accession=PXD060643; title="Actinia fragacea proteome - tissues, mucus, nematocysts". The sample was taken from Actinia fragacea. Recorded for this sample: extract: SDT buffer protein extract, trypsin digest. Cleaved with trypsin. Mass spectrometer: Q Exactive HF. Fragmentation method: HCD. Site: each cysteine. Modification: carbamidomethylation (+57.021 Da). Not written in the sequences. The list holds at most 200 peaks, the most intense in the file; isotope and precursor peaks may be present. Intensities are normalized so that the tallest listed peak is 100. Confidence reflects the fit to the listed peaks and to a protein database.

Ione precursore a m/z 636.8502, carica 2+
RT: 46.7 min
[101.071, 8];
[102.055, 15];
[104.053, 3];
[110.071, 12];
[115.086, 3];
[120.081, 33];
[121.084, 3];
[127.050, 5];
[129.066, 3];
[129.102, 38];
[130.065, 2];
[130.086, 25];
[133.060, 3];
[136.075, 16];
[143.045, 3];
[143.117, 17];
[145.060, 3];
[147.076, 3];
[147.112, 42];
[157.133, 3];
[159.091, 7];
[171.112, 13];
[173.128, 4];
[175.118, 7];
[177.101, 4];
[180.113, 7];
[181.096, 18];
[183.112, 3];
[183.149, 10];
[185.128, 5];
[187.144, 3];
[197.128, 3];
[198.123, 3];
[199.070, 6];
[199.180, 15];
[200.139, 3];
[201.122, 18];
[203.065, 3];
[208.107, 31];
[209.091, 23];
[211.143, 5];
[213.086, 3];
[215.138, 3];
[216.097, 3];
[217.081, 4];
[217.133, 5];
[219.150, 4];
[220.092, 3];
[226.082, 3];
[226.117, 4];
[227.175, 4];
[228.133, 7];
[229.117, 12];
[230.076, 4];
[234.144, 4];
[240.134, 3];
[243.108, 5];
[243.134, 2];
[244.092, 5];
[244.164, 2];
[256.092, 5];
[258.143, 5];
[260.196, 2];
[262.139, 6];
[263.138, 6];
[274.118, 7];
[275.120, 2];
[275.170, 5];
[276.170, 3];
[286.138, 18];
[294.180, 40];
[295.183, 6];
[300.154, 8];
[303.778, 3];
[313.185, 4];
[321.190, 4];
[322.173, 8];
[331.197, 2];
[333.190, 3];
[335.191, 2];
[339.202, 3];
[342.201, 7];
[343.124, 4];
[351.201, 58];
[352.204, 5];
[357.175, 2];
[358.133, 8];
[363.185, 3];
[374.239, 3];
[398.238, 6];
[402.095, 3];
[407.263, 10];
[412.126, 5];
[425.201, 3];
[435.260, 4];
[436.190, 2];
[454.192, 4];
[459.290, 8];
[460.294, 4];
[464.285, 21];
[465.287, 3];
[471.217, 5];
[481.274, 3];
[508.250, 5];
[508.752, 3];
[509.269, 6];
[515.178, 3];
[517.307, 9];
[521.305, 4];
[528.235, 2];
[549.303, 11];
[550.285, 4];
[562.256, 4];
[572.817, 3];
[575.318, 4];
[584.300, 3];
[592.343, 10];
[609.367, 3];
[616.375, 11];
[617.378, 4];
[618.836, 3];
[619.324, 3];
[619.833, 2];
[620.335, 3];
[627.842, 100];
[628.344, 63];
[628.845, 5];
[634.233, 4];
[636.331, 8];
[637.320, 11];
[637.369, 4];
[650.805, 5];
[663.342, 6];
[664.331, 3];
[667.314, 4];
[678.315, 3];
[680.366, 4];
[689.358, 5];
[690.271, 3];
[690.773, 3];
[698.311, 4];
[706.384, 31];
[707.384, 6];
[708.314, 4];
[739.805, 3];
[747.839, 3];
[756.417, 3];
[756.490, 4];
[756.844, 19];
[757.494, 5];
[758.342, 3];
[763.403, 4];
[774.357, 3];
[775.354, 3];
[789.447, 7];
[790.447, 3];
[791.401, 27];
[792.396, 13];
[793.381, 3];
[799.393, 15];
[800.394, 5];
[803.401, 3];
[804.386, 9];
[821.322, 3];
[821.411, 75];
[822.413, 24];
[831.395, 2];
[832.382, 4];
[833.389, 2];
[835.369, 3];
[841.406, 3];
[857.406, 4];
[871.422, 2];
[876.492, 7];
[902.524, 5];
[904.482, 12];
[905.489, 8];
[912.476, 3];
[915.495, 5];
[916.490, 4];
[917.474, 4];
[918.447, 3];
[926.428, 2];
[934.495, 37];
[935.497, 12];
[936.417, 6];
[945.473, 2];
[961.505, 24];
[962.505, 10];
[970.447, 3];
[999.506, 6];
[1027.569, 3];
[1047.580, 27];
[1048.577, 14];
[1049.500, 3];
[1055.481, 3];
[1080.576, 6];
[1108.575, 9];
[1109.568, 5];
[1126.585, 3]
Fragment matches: {"101.071": "a1", "120.081": "imm F", "121.084": "imm F iso1", "129.102": "y1-18", "130.086": "y1-17", "143.117": "internal-IG-28", "147.112": "y1", "171.112": "internal-IG", "183.149": "internal-PL-28", "198.123": "a2", "199.180": "internal-LL-28", "201.122": "internal-LD-28", "208.107": "b2-18", "209.091": "b2-17", "211.143": "internal-PL", "226.117": "b2", "227.175": "internal-LL", "229.117": "internal-LD", "230.076": "internal-DN", "243.108": "internal-NQ", "276.170": "y2-18", "294.180": "y2", "295.183": "y2 iso1", "321.190": "b3-18", "322.173": "b3-17", "333.190": "y3-18", "339.202": "b3", "342.201": "internal-LLD", "351.201": "y3", "352.204": "y3 iso1", "358.133": "internal-DNQ", "435.260": "b4-17", "464.285": "y4", "465.287": "y4 iso1", "471.217": "internal-LDNQ", "549.303": "b5-18", "550.285": "b5-17", "572.817": "y10^2+", "575.318": "y5-17", "592.343": "y5", "627.842": "prec-18^2+", "628.344": "prec-18^2+ iso1", "628.845": "prec-18^2+ iso2", "663.342": "b6-18", "664.331": "b6-17", "689.358": "y6-17", "706.384": "y6", "707.384": "y6 iso1", "791.401": "b7-18", "803.401": "y7-18", "804.386": "y7-17", "821.411": "y7", "822.413": "y7 iso1", "904.482": "b8-18", "905.489": "b8-18 iso1", "917.474": "y8-17", "934.495": "y8", "935.497": "y8 iso1", "961.505": "b9-18", "962.505": "b9-18 iso1", "1047.580": "y9", "1048.577": "y9 iso1", "1108.575": "b10-18", "1126.585": "b10"}
Candidate sequences:
  QPLLDNQIGFK - 99%
Mods: none | Formula: C58H93N15O17 | Theoretical neutral mass: 1271.6874 Da | Bonds covered: 10 of 10 | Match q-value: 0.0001 | Source protein: Proteasome subunit beta (LOC116289169, A0A6P8H9Q8) | Neutral mass: 1271.686 Da | Specificity: one end was not made by the enzyme